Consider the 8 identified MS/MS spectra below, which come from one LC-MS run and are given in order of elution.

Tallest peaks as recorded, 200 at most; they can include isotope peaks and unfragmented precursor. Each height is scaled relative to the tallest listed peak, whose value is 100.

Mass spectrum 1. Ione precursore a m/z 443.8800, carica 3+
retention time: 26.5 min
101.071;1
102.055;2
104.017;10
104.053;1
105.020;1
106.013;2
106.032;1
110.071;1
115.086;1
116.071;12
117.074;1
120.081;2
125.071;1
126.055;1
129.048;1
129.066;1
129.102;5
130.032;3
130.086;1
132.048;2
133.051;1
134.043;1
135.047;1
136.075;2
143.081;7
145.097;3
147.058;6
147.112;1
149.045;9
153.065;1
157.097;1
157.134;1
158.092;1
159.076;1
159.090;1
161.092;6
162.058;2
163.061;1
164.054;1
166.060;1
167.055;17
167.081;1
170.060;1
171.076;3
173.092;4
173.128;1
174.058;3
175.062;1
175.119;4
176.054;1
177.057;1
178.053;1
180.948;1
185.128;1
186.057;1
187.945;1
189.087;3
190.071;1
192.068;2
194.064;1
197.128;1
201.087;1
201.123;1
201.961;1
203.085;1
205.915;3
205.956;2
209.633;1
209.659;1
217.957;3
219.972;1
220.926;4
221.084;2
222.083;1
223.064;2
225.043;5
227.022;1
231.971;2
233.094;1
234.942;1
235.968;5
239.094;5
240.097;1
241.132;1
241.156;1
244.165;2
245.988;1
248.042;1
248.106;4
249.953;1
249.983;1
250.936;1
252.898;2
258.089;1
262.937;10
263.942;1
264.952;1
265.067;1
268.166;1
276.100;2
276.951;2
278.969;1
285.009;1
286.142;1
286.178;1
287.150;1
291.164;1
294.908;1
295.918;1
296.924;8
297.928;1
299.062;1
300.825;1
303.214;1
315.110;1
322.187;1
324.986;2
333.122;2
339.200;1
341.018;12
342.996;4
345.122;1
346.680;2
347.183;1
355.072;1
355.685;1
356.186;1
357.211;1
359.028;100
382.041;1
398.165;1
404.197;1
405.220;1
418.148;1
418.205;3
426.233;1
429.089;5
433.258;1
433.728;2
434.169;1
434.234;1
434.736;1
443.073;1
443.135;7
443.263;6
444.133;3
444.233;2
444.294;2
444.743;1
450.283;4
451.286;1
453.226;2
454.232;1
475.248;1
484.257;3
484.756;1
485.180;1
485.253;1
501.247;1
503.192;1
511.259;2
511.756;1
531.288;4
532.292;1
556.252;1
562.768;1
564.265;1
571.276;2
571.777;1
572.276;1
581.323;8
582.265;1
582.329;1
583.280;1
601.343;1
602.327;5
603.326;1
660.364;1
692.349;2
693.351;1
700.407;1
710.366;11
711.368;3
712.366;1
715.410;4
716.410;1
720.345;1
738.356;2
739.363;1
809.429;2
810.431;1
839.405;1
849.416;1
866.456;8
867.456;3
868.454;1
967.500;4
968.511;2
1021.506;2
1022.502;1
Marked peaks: y1 +K at 147.11; y2 +R at 303.21; y3 +F at 450.28; y4 +M at 581.32; y4++ at 291.16; y5 +E at 710.37; y5++ at 355.69; y6 +V at 809.43; y6++ at 405.22; y7 +G at 866.46; y7++ at 433.73; y8 +T at 967.50; y8++ at 484.26; y9++ +C[+71.0371] at 571.28; b2 +ST at 189.09; y1-H2O at 129.10; y1-NH3 at 130.09; y3-NH3 at 433.26; y5-H2O at 692.35; y5-H2O++ at 346.68; y8-H2O++ at 475.25; y9-NH3++ at 562.77; b2-H2O at 171.08; b3-H2O at 345.12; b5-H2O at 503.19; a2 at 161.09; imm E at 102.06; imm M at 104.05; imm F at 120.08; y5-H2O++ M+1 at 347.18; y5++ M+1 at 356.19; y3 M+1 at 451.29; y8++ M+1 at 484.76; y8++ M+2 at 485.25; y9++ M+1 at 571.78; y9++ M+2 at 572.28; y4 M+1 at 582.33; y5-H2O M+1 at 693.35; y5 M+1 at 711.37; y5 M+2 at 712.37; y6 M+1 at 810.43; y7 M+1 at 867.46; y7 M+2 at 868.45; y8 M+1 at 968.51
Rank 1: STC[+71.0371]TGVEMFRK - 0.90
Measured neutral mass: 1328.618 Da

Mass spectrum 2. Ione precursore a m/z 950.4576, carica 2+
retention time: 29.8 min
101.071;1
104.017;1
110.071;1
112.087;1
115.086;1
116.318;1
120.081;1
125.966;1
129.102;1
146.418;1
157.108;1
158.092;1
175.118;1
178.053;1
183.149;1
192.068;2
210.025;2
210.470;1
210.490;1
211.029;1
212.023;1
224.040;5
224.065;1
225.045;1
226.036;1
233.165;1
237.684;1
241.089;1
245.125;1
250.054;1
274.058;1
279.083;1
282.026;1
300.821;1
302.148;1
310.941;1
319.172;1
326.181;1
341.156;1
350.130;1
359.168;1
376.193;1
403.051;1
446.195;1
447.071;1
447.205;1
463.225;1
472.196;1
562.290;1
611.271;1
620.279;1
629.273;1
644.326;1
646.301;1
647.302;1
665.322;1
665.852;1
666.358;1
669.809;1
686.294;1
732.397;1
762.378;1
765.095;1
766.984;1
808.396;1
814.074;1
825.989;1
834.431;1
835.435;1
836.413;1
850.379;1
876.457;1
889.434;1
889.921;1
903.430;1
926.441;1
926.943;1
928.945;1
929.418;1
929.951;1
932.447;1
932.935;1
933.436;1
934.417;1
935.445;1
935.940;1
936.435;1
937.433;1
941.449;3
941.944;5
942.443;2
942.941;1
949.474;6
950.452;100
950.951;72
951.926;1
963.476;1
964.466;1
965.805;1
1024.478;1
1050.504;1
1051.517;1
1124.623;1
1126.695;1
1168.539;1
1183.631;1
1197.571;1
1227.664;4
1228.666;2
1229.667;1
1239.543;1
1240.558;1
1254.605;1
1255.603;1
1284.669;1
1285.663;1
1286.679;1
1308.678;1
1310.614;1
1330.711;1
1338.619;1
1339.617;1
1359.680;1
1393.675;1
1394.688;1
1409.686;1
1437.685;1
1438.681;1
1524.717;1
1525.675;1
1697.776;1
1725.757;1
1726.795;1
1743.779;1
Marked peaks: y1 +R at 175.12; y3 +GS at 319.17; y4 +G at 376.19; y5 +S at 463.23; y6 +V at 562.29; y8 +AV at 732.40; y10 +GS at 876.46; y11 +S at 963.48; y12 +S at 1050.50; y13 +F at 1197.57; y14 +G at 1254.61; y18++ at 836.41; b8 at 646.30; b10 +GF at 850.38; b15 at 1239.54; b15++ at 620.28; b16 +V at 1338.62; b16++ at 669.81; b17 +V at 1437.69; b18 +S at 1524.72; y1-H2O at 157.11; y1-NH3 at 158.09; y2-NH3 at 245.13; y3-NH3 at 302.15; y4-NH3 at 359.17; y5-NH3 at 446.20; y7-NH3 at 644.33; y15-NH3 at 1393.68; b7-H2O at 472.20; b8-NH3 at 629.27; b9-NH3 at 686.29; b15-H2O++ at 611.27; a16 at 1310.61; a17 at 1409.69; prec-H2O++ at 941.45; prec-NH3++ at 941.94; prec++ at 950.45; imm R-NH3 at 112.09; imm F at 120.08; b8 M+1 at 647.30; prec-NH3++ M+1 at 942.44; prec-NH3++ M+2 at 942.94; prec++ M+1 at 950.95; y12 M+1 at 1051.52; y14 M+1 at 1255.60; b16 M+1 at 1339.62; y15-NH3 M+1 at 1394.69; b17 M+1 at 1438.68
Rank 1: GGGGGGFRGFSSGSAVVSGGSR - 0.99
Modifications: none; Molecular formula: C78H122N28O28; Taxon: Homo sapiens; Measured neutral mass: 1898.901 Da

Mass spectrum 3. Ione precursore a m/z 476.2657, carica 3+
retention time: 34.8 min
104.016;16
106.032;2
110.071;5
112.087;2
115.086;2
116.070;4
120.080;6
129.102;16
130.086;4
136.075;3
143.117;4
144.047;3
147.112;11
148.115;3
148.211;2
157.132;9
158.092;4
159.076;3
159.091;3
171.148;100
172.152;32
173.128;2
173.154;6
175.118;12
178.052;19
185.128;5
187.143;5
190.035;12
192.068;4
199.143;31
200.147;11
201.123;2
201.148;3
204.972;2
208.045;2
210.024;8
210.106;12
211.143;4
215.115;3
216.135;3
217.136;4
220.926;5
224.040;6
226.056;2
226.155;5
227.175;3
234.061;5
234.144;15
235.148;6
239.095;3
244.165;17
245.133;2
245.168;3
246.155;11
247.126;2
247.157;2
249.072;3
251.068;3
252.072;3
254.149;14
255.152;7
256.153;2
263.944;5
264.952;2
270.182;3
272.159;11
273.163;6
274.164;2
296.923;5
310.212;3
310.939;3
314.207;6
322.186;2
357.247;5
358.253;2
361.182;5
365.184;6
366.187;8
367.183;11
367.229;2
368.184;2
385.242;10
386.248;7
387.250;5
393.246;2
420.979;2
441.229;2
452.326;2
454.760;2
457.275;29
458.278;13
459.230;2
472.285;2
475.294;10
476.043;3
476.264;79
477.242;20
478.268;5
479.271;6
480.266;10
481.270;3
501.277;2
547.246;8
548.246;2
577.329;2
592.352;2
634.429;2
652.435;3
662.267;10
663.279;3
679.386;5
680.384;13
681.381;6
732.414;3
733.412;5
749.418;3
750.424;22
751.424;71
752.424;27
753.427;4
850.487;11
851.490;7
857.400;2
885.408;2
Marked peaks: y1 +R at 175.12; y2 +A at 246.16; y3 +D at 361.18; y5 +GE at 547.25; y6 +D at 662.27; b4 at 452.33; b6 +VT at 652.44; y1-NH3 at 158.09; b6-H2O at 634.43; prec+++ at 476.26; imm R-NH3 at 112.09; y2 M+1 at 247.16; y5 M+1 at 548.25
Rank 1: KLPLVTIDGEDAR - 0.90
Modifications: none; Molecular formula: C62H107N17O21; Measured neutral mass: 1425.775 Da

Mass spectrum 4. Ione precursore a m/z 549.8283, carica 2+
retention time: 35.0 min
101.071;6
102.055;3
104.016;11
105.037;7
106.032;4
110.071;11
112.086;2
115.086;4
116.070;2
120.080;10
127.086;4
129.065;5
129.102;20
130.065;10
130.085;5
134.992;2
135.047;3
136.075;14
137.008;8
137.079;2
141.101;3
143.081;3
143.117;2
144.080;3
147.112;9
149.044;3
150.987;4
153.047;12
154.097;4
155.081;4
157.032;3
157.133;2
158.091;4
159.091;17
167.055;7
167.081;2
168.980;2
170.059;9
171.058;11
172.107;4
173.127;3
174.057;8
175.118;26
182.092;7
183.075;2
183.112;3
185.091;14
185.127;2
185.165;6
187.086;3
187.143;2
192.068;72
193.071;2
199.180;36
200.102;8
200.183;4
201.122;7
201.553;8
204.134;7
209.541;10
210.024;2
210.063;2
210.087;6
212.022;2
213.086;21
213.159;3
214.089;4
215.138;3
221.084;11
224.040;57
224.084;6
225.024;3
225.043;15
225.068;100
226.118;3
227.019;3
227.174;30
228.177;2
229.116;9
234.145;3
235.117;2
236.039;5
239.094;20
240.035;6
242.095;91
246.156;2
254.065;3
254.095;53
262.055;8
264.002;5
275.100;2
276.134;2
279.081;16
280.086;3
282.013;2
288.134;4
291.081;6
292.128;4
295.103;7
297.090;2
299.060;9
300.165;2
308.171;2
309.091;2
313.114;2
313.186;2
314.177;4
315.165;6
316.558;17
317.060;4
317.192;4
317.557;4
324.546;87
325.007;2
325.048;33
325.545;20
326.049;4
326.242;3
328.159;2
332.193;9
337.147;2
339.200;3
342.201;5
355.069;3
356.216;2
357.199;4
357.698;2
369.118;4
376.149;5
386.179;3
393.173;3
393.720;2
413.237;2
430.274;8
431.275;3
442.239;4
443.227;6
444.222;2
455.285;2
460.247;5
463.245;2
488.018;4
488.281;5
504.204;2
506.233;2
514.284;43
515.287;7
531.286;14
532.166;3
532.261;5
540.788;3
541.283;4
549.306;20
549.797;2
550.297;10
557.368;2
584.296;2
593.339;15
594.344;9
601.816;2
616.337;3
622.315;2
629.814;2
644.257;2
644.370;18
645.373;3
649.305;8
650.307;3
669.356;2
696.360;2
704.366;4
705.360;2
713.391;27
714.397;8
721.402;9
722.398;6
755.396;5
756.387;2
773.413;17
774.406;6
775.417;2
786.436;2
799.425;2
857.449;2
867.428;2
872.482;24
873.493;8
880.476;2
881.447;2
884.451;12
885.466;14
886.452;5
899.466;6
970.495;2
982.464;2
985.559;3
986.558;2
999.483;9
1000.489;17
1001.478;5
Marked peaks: y1 +K at 147.11; y2 +G at 204.13; y3 +Q at 332.19; y4 +Q at 460.25; y5 +A at 531.29; y6 +L at 644.37; y7 +E at 773.41; y8 +V at 872.48; y9 +L at 985.56; b2 +LL at 227.17; b3 +V at 326.24; b4 +E at 455.29; y1-H2O at 129.10; y1-NH3 at 130.09; y3-NH3 at 315.17; y4-H2O at 442.24; y4-NH3 at 443.23; y6-NH3++ at 314.18; y7-H2O at 755.40; y7-NH3 at 756.39; a2 at 199.18; imm Q at 101.07; imm E at 102.06; a2 M+1 at 200.18; b2 M+1 at 228.18; y6 M+1 at 645.37; y8 M+1 at 873.49; y9 M+1 at 986.56
Rank 1: LLVELAQQGK - 0.90
Modifications: none; Molecular formula: C49H87N13O15; Measured neutral mass: 1097.642 Da

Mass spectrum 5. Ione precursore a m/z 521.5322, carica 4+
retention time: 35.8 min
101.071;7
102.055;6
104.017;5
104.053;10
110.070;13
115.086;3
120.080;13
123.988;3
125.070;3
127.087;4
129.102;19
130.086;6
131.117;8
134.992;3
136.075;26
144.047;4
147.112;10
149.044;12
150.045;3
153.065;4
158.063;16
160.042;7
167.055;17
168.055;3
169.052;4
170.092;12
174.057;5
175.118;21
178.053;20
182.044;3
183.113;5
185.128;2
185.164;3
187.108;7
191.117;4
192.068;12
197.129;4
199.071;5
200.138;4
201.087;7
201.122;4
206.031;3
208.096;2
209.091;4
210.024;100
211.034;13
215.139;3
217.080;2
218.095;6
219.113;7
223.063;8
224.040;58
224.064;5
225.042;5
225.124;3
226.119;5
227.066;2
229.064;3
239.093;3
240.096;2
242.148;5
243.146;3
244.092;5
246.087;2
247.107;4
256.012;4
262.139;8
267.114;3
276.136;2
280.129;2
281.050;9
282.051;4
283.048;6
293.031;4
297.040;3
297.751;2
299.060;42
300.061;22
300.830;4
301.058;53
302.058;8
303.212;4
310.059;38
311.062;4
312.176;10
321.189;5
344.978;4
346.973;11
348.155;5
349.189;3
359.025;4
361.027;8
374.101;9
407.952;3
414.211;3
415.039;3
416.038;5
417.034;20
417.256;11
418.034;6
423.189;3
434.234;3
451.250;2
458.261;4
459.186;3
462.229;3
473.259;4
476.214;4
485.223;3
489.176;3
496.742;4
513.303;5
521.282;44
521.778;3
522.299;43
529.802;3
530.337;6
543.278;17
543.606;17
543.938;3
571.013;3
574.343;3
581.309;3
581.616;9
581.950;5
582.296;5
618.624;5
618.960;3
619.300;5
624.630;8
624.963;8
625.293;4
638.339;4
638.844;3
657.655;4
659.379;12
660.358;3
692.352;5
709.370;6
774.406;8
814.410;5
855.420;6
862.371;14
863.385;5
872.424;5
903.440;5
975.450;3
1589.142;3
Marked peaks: y1 +K at 147.11; y2 +D at 262.14; y4 +PV at 458.26; y6 +FS at 692.35; y7 +Y at 855.42; y8++ +H at 496.74; y11++ +IGL at 638.34; b5 at 581.31; b6 +Q at 709.37; y1-H2O at 129.10; y1-NH3 at 130.09; y8-NH3 at 975.45; b3-NH3++ at 170.09; imm Q at 101.07; imm H at 110.07; imm F at 120.08; imm Y at 136.08; y11++ M+1 at 638.84
Rank 1: AQRPQQVIGLHYFSPVDK - 0.90
Modifications: none; Molecular formula: C95H147N27O26; Measured neutral mass: 2082.100 Da

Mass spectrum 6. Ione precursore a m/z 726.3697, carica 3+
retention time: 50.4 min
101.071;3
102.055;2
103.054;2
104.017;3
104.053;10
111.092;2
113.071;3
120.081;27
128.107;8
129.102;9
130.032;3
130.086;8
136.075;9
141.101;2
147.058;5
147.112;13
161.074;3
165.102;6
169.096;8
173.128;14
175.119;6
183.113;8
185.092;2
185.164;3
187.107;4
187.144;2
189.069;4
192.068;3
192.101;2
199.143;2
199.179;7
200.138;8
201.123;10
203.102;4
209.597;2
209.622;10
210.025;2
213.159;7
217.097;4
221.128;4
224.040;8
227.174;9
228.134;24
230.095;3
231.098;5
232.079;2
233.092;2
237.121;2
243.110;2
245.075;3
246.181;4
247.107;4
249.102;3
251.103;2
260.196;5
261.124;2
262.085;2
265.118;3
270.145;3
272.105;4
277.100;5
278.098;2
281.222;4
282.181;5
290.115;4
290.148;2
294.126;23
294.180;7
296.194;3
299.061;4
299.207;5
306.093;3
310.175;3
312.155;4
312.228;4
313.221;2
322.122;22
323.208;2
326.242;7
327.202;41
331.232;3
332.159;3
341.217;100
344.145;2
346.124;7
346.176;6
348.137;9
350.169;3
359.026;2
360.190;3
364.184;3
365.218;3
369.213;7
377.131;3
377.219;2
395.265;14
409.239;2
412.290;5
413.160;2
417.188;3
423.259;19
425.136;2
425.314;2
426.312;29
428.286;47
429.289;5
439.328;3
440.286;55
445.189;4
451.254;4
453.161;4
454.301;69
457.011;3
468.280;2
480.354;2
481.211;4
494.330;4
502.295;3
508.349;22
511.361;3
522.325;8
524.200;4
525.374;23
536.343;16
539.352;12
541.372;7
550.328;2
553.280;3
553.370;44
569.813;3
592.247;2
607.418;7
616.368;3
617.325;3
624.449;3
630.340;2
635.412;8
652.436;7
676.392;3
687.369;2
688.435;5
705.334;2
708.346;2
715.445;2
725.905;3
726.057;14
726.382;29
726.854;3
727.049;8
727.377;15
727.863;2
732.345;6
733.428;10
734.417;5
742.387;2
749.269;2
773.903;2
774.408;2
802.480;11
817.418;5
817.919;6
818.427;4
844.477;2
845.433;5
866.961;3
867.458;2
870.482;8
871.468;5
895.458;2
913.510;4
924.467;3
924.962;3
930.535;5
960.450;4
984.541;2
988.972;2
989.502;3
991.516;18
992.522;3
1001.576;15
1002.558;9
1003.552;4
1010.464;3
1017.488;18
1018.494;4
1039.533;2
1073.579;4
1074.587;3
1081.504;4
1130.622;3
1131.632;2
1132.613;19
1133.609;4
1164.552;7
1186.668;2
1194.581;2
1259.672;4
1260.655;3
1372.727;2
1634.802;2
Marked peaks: y1 +K at 147.11; y2 +F at 294.18; y3 +A at 365.22; y3++ at 183.11; y6 +PTL at 676.39; y7 +G at 733.43; y8 +H at 870.48; y10 +LF at 1130.62; y11 +E at 1259.67; y11++ at 630.34; y13++ +C[+71.0371]L at 773.90; y14++ +S at 817.42; y15++ +V at 866.96; y16++ +D at 924.47; b2 +VT at 201.12; b4 +ED at 445.19; y1-H2O at 129.10; y1-NH3 at 130.09; b3-H2O at 312.16; a2 at 173.13; imm E at 102.06; imm F at 120.08; y13++ M+1 at 774.41; y14++ M+1 at 817.92; y14++ M+2 at 818.43; y15++ M+1 at 867.46; y16++ M+1 at 924.96; y10 M+1 at 1131.63
Rank 1: VTEDVSC[+71.0371]LELFHGPTLAFK - 0.90
Measured neutral mass: 2176.087 Da
Probable second peptide in the scan: GMTFGDIDDIVDR (2+, m/z 727.34): y1 at 175.12; b2 at 189.07; b3 at 290.12; y4 at 502.30; y5 at 617.33; y6 at 732.35; y7 at 845.43; y10 at 1164.55

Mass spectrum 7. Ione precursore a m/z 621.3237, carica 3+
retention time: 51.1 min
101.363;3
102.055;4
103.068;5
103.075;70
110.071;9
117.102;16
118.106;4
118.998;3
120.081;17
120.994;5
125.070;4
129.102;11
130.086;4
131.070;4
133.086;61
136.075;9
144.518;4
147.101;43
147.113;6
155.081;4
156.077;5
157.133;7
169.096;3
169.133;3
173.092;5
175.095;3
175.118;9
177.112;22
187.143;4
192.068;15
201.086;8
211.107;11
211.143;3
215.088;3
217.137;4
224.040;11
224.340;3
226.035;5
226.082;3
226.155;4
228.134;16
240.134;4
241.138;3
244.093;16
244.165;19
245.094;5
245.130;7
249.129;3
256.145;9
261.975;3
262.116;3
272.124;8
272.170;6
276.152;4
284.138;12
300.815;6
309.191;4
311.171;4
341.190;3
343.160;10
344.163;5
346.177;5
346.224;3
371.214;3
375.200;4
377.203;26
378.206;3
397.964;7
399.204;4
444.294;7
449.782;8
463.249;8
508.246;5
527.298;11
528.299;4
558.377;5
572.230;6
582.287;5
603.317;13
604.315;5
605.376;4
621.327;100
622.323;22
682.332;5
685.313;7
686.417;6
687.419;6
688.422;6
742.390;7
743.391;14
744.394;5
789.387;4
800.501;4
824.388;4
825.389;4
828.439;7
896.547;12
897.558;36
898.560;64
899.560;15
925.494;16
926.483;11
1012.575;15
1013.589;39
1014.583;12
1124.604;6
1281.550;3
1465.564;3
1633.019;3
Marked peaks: y1 +K at 147.11; y2 +P at 244.17; y4 +PW at 527.30; y7 +GML at 828.44; y8 +P at 925.49; y8++ at 463.25; b2 +AE at 201.09; b3 +A at 272.12; b4 +A at 343.16; b7 +PAA at 582.29; b11 at 824.39; y1-H2O at 129.10; y1-NH3 at 130.09; y2-H2O at 226.16; a2 at 173.09; prec+++ at 621.33; imm E at 102.06; b4 M+1 at 344.16; y4 M+1 at 528.30; b11 M+1 at 825.39
Rank 1: AEAAPAAAGGGLPGMLPWPK - 0.90
Modifications: none; Molecular formula: C85H132N22O23S; Measured neutral mass: 1860.949 Da

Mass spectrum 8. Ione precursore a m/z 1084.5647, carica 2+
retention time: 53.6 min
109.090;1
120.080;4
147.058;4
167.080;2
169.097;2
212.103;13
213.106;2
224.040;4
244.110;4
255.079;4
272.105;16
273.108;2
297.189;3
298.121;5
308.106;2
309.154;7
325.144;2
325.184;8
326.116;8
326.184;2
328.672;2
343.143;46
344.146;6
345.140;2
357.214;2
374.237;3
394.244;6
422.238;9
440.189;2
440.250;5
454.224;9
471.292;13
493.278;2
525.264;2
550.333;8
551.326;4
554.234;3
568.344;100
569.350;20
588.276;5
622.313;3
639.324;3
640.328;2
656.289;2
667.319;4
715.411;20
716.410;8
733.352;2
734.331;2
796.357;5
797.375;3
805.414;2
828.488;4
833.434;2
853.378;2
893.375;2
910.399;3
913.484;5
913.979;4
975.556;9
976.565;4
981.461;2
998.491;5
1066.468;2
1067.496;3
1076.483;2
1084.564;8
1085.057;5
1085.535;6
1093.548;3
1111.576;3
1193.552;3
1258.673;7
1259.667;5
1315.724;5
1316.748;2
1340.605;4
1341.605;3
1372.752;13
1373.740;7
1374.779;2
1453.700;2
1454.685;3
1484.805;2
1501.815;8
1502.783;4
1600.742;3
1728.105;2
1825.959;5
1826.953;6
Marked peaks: y3 +NIK at 374.24; y4 +P at 471.29; y5 +P at 568.34; y6 +F at 715.41; y7 +I at 828.49; y8 +F at 975.56; y12 at 1315.72; y13 +G at 1372.75; y14 +E at 1501.82; y17 +PNL at 1825.96; y17++ at 913.48; b2 +C[+71.0371]P at 272.11; b3 +A at 343.14; b4 +P at 440.19; b5 +N at 554.23; b6 +L at 667.32; b7 +E at 796.36; b8 +G at 853.38; b9 +G at 910.40; b12 +PSV at 1193.55; b13 +F at 1340.61; b14 +I at 1453.70; b15 +F at 1600.74; y3-NH3 at 357.21; y5-NH3 at 551.33; b9-NH3 at 893.38; b11-H2O at 1076.48; a1 at 147.06; a2 at 244.11; a6 at 639.32; int(PA) at 169.10; int(PN) at 212.10; int(PPN) at 309.15; int(PNL) at 325.18; int(PPNI) at 422.24; int(PNLE) at 454.22; int(PAPNLE) at 622.31; imm F at 120.08; int(PN) M+1 at 213.11; b2 M+1 at 273.11; int(PNL) M+1 at 326.18; b3 M+1 at 344.15; y5 M+1 at 569.35; y6 M+1 at 716.41; y17++ M+1 at 913.98; y8 M+1 at 976.57; b13 M+1 at 1341.61; y17 M+1 at 1826.95
Rank 1: C[+71.0371]PAPNLEGGPSVFIFPPNIK - 0.90
Measured neutral mass: 2167.115 Da

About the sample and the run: The digestion used trypsin. Run on Q Exactive HF.